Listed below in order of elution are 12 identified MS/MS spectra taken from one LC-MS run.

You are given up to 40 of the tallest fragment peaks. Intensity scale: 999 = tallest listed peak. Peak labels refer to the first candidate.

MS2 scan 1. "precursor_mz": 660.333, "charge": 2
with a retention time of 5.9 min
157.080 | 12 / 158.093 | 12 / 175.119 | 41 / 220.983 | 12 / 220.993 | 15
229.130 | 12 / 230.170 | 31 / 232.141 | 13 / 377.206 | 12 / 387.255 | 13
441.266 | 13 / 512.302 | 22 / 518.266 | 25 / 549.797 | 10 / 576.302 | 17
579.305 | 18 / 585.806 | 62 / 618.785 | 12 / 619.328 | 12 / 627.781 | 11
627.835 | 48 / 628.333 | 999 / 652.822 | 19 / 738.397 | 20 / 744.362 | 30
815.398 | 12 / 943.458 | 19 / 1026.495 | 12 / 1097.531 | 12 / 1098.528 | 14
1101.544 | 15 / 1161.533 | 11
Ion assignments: 175.119: y1, 518.266: y5, 744.362: y7, 815.398: y8, 943.458: y9, 377.206: b1, 576.302: b3, 158.093: y1-NH3, 229.130: y2-NH3, 441.266: b2-CH4SO, 512.302: b3-CH4SO, 738.397: b5-CH4SO, 628.333: prec-CH4SO²⁺, 230.170: tag ion
Proposed peptide: (tmt)-M(ox)QAPEQGSAR
Probability correct: 90%
Monoisotopic mass: 1318.6502 Da

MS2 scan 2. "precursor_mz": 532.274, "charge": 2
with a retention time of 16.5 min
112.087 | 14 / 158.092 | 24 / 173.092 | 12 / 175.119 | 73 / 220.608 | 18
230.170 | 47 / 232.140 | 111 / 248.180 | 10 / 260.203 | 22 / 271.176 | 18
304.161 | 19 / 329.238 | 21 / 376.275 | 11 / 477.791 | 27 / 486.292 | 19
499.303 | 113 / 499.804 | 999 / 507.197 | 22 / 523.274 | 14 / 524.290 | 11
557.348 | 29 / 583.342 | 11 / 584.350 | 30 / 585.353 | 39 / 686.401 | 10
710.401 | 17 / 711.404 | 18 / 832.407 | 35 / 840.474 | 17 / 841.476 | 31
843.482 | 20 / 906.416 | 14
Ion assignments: 175.119: y1, 232.140: y2, 507.197: y4, 329.238: b1, 557.348: b3, 832.407: b5, 158.092: y1-NH3, 112.087: imm R-NH3, 230.170: tag ion
Proposed peptide: (tmt)-VLDC(cam)DGR
Probability correct: 98%
Monoisotopic mass: 1062.5331 Da

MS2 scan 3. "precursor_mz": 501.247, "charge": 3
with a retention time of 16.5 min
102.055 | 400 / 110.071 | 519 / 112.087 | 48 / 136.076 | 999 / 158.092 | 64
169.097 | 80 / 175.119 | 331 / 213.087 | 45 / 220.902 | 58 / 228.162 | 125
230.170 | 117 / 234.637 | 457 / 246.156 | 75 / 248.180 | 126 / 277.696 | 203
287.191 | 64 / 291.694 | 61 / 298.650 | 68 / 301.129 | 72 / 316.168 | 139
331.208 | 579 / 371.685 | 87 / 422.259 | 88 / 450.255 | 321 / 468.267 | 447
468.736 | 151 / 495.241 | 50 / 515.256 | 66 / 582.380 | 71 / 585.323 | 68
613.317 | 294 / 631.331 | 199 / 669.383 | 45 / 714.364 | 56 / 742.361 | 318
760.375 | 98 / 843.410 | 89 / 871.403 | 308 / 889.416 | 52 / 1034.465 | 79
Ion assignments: 175.119: y1, 331.208: y3, 468.267: y4, 234.637: y4²⁺, 631.331: y5, 316.168: y5²⁺, 760.375: y6, 889.416: y7, 287.191: b1, 450.255: b2, 613.317: b3, 742.361: b4, 871.403: b5, 1034.465: b6, 158.092: y1-NH3, 371.685: y6-H2O²⁺, 422.259: a2, 585.323: a3, 714.364: a4, 843.410: a5, 495.241: prec-H2O³⁺, 301.129: internal YH, 102.055: imm E, 110.071: imm H, 112.087: imm R-NH3, 136.076: imm Y, 230.170: tag ion
Proposed peptide: (tmt)-GYYEEYHGVR
Probability correct: 99%
Monoisotopic mass: 1500.7200 Da

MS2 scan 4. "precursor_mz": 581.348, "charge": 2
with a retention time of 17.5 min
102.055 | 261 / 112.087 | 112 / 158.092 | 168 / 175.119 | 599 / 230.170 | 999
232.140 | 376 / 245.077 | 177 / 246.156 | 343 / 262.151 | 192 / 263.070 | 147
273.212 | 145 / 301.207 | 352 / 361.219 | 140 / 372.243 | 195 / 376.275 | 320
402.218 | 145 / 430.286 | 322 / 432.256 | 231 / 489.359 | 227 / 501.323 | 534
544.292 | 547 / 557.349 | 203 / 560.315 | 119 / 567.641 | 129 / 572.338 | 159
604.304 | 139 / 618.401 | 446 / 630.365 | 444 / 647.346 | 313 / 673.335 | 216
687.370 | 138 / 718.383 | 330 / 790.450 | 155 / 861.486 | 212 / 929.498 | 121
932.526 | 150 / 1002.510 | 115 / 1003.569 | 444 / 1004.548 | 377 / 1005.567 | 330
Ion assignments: 376.275: y1, 489.359: y2, 618.401: y3, 790.450: y5, 861.486: y6, 301.207: b1, 372.243: b2, 544.292: b4, 673.335: b5, 273.212: a1, 572.338: prec-H2O²⁺, 102.055: imm E, 230.170: tag ion
Proposed peptide: (tmt)-AAGDEIK(tmt)
Probability correct: 99%
Monoisotopic mass: 1160.6807 Da
Probably mixed in: (tmt)-SIAEM(ox)DEASQAVSR/3 at m/z 580.29, with 175.119: y1, 262.151: y2, 361.219: y3, 430.286: b2, 432.256: y4, 501.323: b3, 560.315: y5, 630.365: b4, 647.346: y6, 718.383: y7

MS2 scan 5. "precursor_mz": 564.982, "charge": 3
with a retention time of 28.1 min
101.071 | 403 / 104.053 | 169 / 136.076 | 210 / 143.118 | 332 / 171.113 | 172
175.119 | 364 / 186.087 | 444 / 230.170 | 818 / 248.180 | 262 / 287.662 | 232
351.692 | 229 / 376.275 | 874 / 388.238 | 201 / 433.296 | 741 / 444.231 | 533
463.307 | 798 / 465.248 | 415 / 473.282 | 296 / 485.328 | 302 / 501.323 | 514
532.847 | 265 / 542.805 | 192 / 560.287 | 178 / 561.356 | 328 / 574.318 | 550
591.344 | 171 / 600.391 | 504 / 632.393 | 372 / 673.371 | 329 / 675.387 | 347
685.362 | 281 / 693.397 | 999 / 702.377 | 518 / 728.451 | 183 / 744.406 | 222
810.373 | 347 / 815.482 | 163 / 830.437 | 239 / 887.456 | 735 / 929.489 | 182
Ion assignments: 376.275: y1, 463.307: y2, 693.397: y4, 388.238: b2, 574.318: b3, 702.377: b4, 830.437: b5, 887.456: b6, 675.387: y4-H2O, 101.071: imm Q, 230.170: tag ion
Proposed peptide: (tmt)-TGWQQGIETSK(tmt)
Probability correct: 99%
Monoisotopic mass: 1691.9248 Da

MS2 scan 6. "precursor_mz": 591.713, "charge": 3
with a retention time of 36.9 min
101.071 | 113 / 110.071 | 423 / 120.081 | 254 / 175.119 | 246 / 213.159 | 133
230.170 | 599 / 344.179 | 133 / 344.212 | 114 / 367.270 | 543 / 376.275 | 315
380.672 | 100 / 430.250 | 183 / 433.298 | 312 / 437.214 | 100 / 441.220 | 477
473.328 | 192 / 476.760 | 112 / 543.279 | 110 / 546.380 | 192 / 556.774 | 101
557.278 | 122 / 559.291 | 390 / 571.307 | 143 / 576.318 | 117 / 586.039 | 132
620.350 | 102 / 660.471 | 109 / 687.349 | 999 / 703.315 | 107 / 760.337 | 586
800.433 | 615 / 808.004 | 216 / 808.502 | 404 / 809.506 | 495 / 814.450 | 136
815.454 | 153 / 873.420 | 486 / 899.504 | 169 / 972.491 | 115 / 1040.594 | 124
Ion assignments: 376.275: y1, 367.270: y2²⁺, 344.212: b1, 1040.594: b8, 586.039: prec-NH3³⁺, 230.170: tag ion
Proposed peptide: (tmt)-NLANVLADK(tmt)K(tmt)
Probability correct: 90%
Monoisotopic mass: 1772.1129 Da

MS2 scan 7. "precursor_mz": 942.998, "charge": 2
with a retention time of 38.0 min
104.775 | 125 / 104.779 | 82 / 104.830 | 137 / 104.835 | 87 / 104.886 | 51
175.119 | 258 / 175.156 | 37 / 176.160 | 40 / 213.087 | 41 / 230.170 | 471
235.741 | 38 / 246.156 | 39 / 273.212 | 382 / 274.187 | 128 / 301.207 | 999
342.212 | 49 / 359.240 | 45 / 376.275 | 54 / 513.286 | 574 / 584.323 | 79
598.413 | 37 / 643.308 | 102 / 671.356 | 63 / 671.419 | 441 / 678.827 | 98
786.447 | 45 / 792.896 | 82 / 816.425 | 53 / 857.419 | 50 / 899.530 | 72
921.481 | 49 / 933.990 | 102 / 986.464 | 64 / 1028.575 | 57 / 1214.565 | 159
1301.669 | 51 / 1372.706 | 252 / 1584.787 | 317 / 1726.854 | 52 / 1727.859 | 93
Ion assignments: 175.119: y1, 246.156: y2, 359.240: y3, 671.419: y7, 786.447: y8, 899.530: y9, 1028.575: y10, 1301.669: y13, 1372.706: y14, 1584.787: y16, 792.896: y16²⁺, 301.207: b1, 513.286: b3, 584.323: b4, 671.356: b5, 857.419: b7, 986.464: b8, 1214.565: b10, 342.212: y3-NH3, 273.212: a1, 933.990: prec-H2O²⁺, 213.087: internal PD, 230.170: tag ion
Proposed peptide: (tmt)-APDASGEEIDAAAVLAR
Probability correct: 99%
Monoisotopic mass: 1883.9792 Da

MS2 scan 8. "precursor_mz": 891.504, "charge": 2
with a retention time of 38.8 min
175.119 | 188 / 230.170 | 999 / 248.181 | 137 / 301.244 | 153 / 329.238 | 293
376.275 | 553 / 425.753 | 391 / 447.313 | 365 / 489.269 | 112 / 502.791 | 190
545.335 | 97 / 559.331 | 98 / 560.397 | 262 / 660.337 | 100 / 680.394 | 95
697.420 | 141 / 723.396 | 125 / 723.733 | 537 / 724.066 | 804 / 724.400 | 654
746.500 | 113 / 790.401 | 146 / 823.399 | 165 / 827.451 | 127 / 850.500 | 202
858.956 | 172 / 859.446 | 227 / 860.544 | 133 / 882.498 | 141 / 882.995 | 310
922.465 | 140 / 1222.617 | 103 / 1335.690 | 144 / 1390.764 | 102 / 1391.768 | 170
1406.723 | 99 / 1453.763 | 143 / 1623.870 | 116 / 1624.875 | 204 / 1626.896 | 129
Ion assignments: 376.275: y1, 447.313: y2, 560.397: y3, 746.500: y5, 860.544: y6, 1453.763: y11, 329.238: b1, 489.269: b2, 660.337: b4, 823.399: b5, 922.465: b6, 1222.617: b9, 1335.690: b10, 1406.723: b11, 301.244: a1, 882.498: prec-H2O²⁺, 882.995: prec-NH3²⁺, 230.170: tag ion
Proposed peptide: (tmt)-VC(cam)GNYVNSVLAK(tmt)
Probability correct: 99%
Monoisotopic mass: 1780.9911 Da

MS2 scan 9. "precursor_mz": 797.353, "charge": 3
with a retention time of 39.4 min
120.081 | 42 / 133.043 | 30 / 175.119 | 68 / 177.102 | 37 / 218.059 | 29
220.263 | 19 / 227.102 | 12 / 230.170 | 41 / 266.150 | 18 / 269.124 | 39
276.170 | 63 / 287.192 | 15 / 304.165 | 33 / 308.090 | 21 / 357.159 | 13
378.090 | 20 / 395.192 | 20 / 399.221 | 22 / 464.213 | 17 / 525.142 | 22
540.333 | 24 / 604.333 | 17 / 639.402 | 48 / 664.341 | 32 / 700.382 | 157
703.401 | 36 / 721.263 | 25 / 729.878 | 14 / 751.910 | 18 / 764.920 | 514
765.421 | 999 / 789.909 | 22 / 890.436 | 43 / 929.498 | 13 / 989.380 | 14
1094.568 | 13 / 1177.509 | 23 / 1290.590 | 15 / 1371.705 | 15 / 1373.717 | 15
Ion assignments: 308.090: y2, 525.142: y4, 721.263: y6, 989.380: y9, 700.382: b4, 1094.568: b8, 120.081: imm F, 133.043: imm C(cam), 230.170: tag ion
Proposed peptide: (tmt)-NQLDPPAEC(cam)FPGNPVC(cam)GC(cam)E
Probability correct: 90%
Monoisotopic mass: 2389.0340 Da

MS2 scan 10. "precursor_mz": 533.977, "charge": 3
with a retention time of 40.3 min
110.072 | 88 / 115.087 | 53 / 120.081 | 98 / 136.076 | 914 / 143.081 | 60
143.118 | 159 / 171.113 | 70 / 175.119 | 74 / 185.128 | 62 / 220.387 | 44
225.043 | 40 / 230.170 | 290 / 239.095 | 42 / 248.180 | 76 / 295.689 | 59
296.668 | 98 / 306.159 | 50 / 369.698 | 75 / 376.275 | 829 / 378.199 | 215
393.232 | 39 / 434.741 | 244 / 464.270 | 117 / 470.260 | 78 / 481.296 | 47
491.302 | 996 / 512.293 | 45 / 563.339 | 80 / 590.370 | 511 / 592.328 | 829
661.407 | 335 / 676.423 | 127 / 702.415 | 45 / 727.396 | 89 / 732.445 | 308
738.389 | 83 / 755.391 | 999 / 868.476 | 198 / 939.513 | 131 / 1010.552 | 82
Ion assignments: 376.275: y1, 491.302: y2, 590.370: y3, 295.689: y3²⁺, 661.407: y4, 732.445: y5, 393.232: b1, 464.270: b2, 592.328: b3, 755.391: b4, 868.476: b5, 939.513: b6, 1010.552: b7, 727.396: a4, 115.087: internal AA-CO, 143.081: internal AA, 143.118: internal AV-CO, 171.113: internal AV, 185.128: internal LA, 136.076: imm Y, 230.170: tag ion
Proposed peptide: (tmt)-YAQYLAAVDK(tmt)
Probability correct: 99%
Monoisotopic mass: 1598.9074 Da
Probably mixed in: (tmt)-LGYLIAPEVHTR/3 at m/z 533.31, with 175.119: y1, 512.293: y4, 563.339: b3, 676.423: b4, 738.389: y6

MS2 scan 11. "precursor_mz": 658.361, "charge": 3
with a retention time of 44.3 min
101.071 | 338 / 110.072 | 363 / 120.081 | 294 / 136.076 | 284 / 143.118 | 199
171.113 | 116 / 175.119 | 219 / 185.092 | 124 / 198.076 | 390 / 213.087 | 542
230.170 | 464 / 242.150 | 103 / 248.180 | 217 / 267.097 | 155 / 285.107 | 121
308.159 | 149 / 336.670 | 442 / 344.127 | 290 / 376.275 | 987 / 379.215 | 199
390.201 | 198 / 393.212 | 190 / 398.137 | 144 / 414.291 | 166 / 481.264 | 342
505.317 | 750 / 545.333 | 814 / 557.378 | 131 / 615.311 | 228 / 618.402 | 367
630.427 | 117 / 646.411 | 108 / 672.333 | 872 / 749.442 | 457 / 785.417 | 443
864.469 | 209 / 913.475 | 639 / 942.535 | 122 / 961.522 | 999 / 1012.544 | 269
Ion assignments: 376.275: y1, 505.317: y2, 618.402: y3, 749.442: y4, 864.469: y5, 961.522: y6, 481.264: y6²⁺, 390.201: b1, 615.311: b3, 672.333: b4, 785.417: b5, 913.475: b6, 1012.544: b7, 143.118: internal GI-CO, 171.113: internal GI, 185.092: internal PD-CO, 213.087: internal PD, 242.150: internal IQ, 344.127: internal PDM, 101.071: imm Q, 230.170: tag ion
Proposed peptide: (tmt)-C(cam)PQGIQVPDMLEK(tmt)
Probability correct: 99%
Monoisotopic mass: 1972.0527 Da

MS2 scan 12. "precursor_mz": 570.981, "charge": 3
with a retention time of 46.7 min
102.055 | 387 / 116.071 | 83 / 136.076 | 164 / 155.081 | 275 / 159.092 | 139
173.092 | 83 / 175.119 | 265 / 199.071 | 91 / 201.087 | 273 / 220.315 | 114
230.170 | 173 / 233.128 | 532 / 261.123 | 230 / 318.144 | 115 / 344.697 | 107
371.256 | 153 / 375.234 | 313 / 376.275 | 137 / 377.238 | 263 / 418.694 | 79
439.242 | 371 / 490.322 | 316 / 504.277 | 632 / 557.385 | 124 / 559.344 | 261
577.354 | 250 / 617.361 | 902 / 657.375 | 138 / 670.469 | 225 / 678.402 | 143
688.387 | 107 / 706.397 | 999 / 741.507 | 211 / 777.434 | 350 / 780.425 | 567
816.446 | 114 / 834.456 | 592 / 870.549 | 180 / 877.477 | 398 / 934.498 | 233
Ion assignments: 175.119: y1, 375.234: y3, 504.277: y4, 617.361: y5, 780.425: y6, 877.477: y7, 439.242: y7²⁺, 934.498: y8, 377.238: b1, 490.322: b2, 577.354: b3, 706.397: b4, 777.434: b5, 834.456: b6, 559.344: b3-H2O, 688.387: b4-H2O, 816.446: b6-H2O, 678.402: a4, 155.081: internal GP, 173.092: internal EA-CO, 201.087: internal EA, 233.128: internal PY-CO, 261.123: internal PY, 318.144: internal GPY, 102.055: imm E, 136.076: imm Y, 230.170: tag ion
Proposed peptide: (tmt)-FLSEAGPYLETVR
Probability correct: 99%
Monoisotopic mass: 1709.9191 Da

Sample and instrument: organism=Oceanidesulfovibrio marinus. Sample conditions: run type: fraction series; strain: CS1; material: cells. Proteins were cut into peptides with trypsin. The measurements used Q Exactive Plus as the mass spectrometer and HCD for fragmentation.